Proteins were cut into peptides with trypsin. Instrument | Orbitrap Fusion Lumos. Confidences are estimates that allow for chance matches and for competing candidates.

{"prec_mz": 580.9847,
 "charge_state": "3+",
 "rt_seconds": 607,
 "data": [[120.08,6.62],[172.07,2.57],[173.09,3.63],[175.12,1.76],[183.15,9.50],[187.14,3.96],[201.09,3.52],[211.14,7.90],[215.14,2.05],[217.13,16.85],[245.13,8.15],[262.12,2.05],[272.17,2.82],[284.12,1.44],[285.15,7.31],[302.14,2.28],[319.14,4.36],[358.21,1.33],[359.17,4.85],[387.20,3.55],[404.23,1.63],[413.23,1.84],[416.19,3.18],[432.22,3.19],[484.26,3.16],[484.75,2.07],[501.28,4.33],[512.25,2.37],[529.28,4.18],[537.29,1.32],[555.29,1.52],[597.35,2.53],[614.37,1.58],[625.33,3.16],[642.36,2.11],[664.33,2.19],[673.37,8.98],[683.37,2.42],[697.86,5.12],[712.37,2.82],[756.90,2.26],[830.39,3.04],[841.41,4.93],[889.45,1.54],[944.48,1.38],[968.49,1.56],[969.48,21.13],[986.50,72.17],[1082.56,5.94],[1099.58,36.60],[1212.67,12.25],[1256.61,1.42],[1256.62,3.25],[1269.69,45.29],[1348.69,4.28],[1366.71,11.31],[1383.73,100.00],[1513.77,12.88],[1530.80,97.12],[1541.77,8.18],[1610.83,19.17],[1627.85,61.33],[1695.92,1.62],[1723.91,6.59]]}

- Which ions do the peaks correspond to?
  175.12 y1 +R
272.17 y2 +P
673.37 y6
889.45 y8 +SE
986.50 y9 +P
1099.58 y10 +I
1212.67 y11 +I
1269.69 y12 +G
1383.73 y13 +N
1530.80 y14 +F
1627.85 y15 +P
211.14 b2 +LP
358.21 b3 +F
529.28 b5 +NG
642.36 b6 +I
968.49 y9-H2O
969.48 y9-NH3
484.75 y9-H2O 2+
1082.56 y10-NH3
1366.71 y13-NH3
683.37 y13-H2O 2+
1513.77 y14-NH3
756.90 y14-H2O 2+
1610.83 y15-NH3
512.25 b5-NH3
625.33 b6-NH3
183.15 a2
501.28 a5
614.37 a6
172.07 int. NG
217.13 int. PF-CO
245.13 int. PF
262.12 int. FN
285.15 int. NGI
319.14 int. FNG
359.17 int. PFN
416.19 int. PFNG
432.22 int. FNGI
120.08 Imm-F

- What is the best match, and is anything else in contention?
  LPFNGIIPSESASRPR (99%)